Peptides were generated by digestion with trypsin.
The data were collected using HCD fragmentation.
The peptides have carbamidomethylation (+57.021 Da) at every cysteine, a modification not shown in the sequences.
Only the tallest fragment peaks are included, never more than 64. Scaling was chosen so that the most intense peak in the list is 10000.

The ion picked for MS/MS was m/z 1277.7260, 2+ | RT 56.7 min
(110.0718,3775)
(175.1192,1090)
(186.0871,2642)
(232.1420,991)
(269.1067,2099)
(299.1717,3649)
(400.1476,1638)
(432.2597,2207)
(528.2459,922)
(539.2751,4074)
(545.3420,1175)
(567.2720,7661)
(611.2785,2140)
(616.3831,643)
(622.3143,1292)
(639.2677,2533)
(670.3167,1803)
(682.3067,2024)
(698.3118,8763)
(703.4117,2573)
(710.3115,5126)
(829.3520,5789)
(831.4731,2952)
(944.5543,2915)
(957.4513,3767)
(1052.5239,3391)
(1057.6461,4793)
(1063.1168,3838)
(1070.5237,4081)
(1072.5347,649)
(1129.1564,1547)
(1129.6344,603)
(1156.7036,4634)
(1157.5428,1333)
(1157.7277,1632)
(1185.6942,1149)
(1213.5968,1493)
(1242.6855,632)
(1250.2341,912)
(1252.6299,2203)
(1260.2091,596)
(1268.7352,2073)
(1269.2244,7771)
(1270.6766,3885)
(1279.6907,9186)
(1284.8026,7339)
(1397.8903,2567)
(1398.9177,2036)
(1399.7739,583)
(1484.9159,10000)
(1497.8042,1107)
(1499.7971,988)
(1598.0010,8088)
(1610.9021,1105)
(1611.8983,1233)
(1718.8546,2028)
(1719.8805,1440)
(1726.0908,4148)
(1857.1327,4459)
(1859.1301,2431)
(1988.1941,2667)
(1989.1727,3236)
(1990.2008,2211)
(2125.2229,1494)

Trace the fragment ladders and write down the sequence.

The precursor sits at m/z 1277.7260 with charge 2+, so the neutral mass is 2553.437 Da.

y ions in order from the C-terminus, measured from water plus a proton (19.018):
y1 175.1192: +156.1014 = R
y2 232.1420: +57.0228 = G
y4 432.2597: +200.1177 = a gap that may be L/I + S, or T + V (this step gives no order)
y5 545.3420: +113.0823 = L/I
y6 616.3831: +71.0411 = A
y7 703.4117: +87.0286 = S
y8 831.4731: +128.0614 = Q
y9 944.5543: +113.0812 = L/I
y10 1057.6461: +113.0918 = L/I
y11 1156.7036: +99.0575 = V
y12 1284.8026: +128.0990 = K
y13 1397.8903: +113.0877 = L/I
y14 1484.9159: +87.0256 = S
y15 1598.0010: +113.0851 = L/I
y16 1726.0908: +128.0898 = K
y17 1857.1327: +131.0419 = M
y19 2125.2229: +268.0902 = a gap that may be H + M (this step gives no order)
Going from the last y ion to the whole peptide (MH+): 429.22 = a gap, not read here

Series: b; read from: N-terminus; start: a proton (1.007):
b2 186.0871: +185.0798 = a gap that may be A + N, or G + Q (this step gives no order)
b3 299.1717: +113.0846 = L/I
b5 567.2720: +268.1003 = a gap that may be H + M (this step gives no order)
b6 698.3118: +131.0398 = M
b7 829.3520: +131.0402 = M
b8 957.4513: +128.0993 = K
b9 1070.5237: +113.0724 = L/I
b10 1157.5428: +87.0191 = S
b 1497.8042: +340.2614 = a gap, not read here
b 1610.9021: +113.0979 = L/I

b 299.1717 plus y 2125.2229 differs from the neutral mass plus two protons by 131.06 = M
b 567.2720 plus y 2125.2229 differs from the neutral mass plus two protons by 137.04 = H

Combined: (185.0798 Da)LMHMMKLSLKVLLQSAL(200.1177 Da)GR. These steps give only the mass of each gap. L = Leu or Ile.

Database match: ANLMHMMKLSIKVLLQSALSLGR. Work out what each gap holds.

185.0798 = AN (calculated 185.080)
200.1177 = SL (calculated 200.116)
Its calculated mass is 2553.432 Da, and the precursor gives 2553.437.

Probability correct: 99%
What each peak is:
110.07	H immonium
175.12	y1
186.09	b2
232.14	y2
269.11	internal MH
299.17	b3
400.15	internal MHM
432.26	y4
528.25	internal HMMK
539.28	a5
545.34	y5
567.27	b5
616.38	y6
670.32	a6
698.31	b6
703.41	y7
829.35	b7
831.47	y8
944.55	y9
957.45	b8
1052.52	b9-H2O
1057.65	y10
1063.12	y19 2+
1070.52	b9
1156.70	y11
1157.54	b10
1252.63	b11-H2O
1268.74	precursor-H2O 2+
1269.22	precursor-NH3 2+
1284.80	y12
1397.89	y13
1484.92	y14
1497.80	b13
1598.00	y15
1610.90	b14
1611.90	b14 isotope
1726.09	y16
1857.13	y17
1988.19	y18
2125.22	y19